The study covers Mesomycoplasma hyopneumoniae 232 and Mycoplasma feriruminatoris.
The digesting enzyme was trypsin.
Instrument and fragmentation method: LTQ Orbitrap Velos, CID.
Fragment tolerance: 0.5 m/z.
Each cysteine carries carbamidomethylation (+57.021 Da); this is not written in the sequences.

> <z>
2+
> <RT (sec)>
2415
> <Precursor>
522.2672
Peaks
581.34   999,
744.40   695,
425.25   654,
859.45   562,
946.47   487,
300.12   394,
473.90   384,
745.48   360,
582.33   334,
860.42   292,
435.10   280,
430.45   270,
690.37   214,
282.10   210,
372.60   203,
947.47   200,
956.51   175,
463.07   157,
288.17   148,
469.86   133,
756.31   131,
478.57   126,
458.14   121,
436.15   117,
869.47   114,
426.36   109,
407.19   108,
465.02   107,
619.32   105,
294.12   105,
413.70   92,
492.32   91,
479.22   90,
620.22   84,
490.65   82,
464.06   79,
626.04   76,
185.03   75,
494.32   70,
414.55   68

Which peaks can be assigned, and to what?
288.17: y2+ +LR
425.25: y3+ +H
581.34: y5+ +GV
744.40: y6+ +Y
859.45: y7+ +D
430.45: y7++
946.47: y8+ +S
473.90: y8++
185.03: b2+ +PS
300.12: b3+ +D
463.07: b4+ +Y
619.32: b6+ +GV
756.31: b7+ +H
869.47: b8+ +L
407.19: y3-H2O+
282.10: b3-H2O+
426.36: y3+ M+1
582.33: y5+ M+1
745.48: y6+ M+1
860.42: y7+ M+1
947.47: y8+ M+1

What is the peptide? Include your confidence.
PSDYGVHLR
Confidence in the match: 0.99
Alternatives: none

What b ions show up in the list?
b2, b3, b4, b6, b7 and b8.

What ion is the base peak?
At m/z 581.34: y5+, corresponding to the last 5 residues (GVHLR), charge 1+.

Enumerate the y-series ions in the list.
y2, y3, y5, y6, y7 and y8.